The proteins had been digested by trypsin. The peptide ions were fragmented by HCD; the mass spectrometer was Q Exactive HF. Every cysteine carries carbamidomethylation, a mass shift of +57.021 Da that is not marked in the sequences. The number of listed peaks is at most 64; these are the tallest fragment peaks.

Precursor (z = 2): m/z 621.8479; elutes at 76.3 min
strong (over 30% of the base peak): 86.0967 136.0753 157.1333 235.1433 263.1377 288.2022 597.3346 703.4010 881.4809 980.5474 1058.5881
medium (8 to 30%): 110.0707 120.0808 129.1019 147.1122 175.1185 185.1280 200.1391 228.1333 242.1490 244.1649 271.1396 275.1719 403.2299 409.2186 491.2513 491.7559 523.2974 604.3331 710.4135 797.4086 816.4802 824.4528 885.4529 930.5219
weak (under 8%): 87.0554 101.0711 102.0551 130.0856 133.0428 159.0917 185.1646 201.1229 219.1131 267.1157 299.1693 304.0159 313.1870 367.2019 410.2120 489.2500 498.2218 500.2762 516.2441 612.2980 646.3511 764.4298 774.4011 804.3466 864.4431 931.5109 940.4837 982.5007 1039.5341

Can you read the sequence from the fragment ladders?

Taking the precursor at m/z 621.8479 with its charge of 2+, we get a neutral mass of 1241.681 Da.

The y series is read from the C-terminus and starts from water plus a proton (19.018):
y1 175.1185: +156.1007 = R
y2 288.2022: +113.0837 = L/I
y3 403.2299: +115.0277 = D
y4 500.2762: +97.0463 = P
y5 597.3346: +97.0584 = P
y6 710.4135: +113.0789 = L/I
y7 824.4528: +114.0393 = N
y8 881.4809: +57.0281 = G
y9 980.5474: +99.0665 = V
The last y ion falls 262.14 short of MH+, which corresponds to a gap that could be V + Y

The b-ion series, read from the N-terminus, with a start of 1.007 (one proton):
b2 263.1377: +262.1304 = a gap that could be V + Y
b ion 646.3511: +383.2134 = a stretch of undetermined residues

These steps get as far as [262.1304 Da]VGNLPPDLR, leaving the gaps open. Any L could be I.

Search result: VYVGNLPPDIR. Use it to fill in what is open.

Gap 262.1304 -> VY (262.132)
Whole peptide: calculated 1241.677 Da, measured 1241.681.

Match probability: 99%
Peak labels: 597.3346: y5; 881.4809: y8; 86.0967: immonium L/I; 136.0753: immonium Y; 235.1433: a2; 288.2022: y2; 263.1377: b2; 980.5474: y9; 175.1185: y1; 271.1396: int(VGN); 710.4135: y6; 824.4528: y7; 200.1391: int(NL-CO); 403.2299: y3; 228.1333: int(NL); 87.0554: immonium N; 299.1693: y5++; 516.2441: b5-NH3; 864.4431: y8-NH3; 500.2762: y4; 646.3511: b6